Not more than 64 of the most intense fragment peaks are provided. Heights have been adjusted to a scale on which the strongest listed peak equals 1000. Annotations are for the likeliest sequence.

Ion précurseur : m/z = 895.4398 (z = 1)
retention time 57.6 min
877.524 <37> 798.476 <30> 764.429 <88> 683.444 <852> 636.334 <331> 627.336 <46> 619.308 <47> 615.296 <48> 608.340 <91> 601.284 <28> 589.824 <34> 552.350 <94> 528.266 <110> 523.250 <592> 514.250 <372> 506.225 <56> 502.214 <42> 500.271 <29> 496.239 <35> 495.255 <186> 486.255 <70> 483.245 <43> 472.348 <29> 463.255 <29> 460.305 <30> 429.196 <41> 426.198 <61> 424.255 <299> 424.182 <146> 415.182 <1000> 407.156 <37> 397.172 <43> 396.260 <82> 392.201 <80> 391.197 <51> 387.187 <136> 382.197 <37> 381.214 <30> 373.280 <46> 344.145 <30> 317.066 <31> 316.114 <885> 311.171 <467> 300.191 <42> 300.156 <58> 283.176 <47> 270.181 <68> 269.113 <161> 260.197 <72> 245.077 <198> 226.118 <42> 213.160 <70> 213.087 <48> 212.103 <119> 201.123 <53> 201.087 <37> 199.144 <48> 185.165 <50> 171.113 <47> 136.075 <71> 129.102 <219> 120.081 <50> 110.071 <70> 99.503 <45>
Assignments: 269.113 y2 +SY; 382.197 y3 +L; 245.077 b2 +DE; 316.114 b3 +A; 415.182 b4 +V; 514.250 b5 +V; 627.336 b6 +L; 463.255 y4-H2O; 397.172 b4-H2O; 496.239 b5-H2O; 387.187 a4; 486.255 a5; 270.181 int AVV; 300.156 int EAV; 300.191 int VLS; 136.075 immonium Y
Plausible peptides: {"DEAVVLSY": "98%"}
Calculated mass: 894.4335 Da; Precursor mass error: -1.0 ppm; Cleavages seen: 5 of 7; From protein: Cation-independent mannose-6-phosphate receptor (IGF2R, P11717); Residues the ladder does not order: D1-E2, S7-Y8

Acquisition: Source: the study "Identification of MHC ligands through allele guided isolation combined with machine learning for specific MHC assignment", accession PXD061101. Sample organism: Homo sapiens. Sample details: strain: LP-1; material: cell line MHC class I immunopeptides; extract: 35% acetonitrile C18 elution. The peptides under study were measured in the absence of a protease digestion step. MS instrument: Q Exactive | fragmentation: HCD.